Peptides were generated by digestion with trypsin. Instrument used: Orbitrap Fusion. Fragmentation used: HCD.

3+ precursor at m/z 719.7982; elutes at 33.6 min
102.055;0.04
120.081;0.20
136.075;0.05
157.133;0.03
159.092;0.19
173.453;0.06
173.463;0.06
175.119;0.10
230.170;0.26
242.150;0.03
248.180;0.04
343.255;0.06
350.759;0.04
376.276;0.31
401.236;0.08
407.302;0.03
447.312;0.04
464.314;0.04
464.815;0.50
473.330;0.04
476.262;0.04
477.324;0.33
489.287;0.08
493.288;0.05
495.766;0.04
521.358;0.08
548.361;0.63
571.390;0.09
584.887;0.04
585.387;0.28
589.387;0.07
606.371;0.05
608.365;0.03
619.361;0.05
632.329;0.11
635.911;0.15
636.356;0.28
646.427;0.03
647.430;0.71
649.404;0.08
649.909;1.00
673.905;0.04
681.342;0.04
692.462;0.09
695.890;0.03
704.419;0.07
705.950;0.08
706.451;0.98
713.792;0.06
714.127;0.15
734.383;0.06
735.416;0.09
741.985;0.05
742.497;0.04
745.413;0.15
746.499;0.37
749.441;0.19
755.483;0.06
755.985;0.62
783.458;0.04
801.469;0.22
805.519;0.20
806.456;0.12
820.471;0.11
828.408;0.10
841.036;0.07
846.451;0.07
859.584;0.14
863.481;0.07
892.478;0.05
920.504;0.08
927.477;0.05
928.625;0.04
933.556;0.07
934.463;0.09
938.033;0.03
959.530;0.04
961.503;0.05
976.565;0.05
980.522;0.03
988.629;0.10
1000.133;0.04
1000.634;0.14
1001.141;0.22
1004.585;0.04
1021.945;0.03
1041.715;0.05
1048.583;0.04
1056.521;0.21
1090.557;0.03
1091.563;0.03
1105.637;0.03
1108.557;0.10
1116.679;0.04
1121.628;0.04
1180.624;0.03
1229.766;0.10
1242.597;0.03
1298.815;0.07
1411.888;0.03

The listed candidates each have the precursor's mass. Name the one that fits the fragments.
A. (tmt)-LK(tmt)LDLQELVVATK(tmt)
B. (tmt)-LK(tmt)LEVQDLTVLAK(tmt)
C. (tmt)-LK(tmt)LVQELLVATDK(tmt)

A. Ion matches (b and y): 24 for A, 10 for B and 6 for C.

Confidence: near certain, 99%
Peak labels: {"649.909": "b7(2+)", "706.451": "b8(2+)", "647.430": "y4", "548.361": "y3", "755.985": "b9(2+)", "464.815": "b4(2+)", "746.499": "y5", "477.324": "y2", "376.276": "y1", "585.387": "b6(2+)", "230.170": "intact tag", "805.519": "b10(2+)", "714.127": "prec-NH3(3+)", "859.584": "y6", "1229.766": "y9", "988.629": "y7", "521.358": "b5(2+)", "841.036": "b11(2+)", "1298.815": "b7", "713.792": "prec-H2O(3+)", "343.255": "b1", "1041.715": "b5", "102.055": "immonium E", "1116.679": "y8", "350.759": "b2(2+)", "928.625": "b4", "1411.888": "b8", "242.150": "LQ internal", "407.302": "b3(2+)"}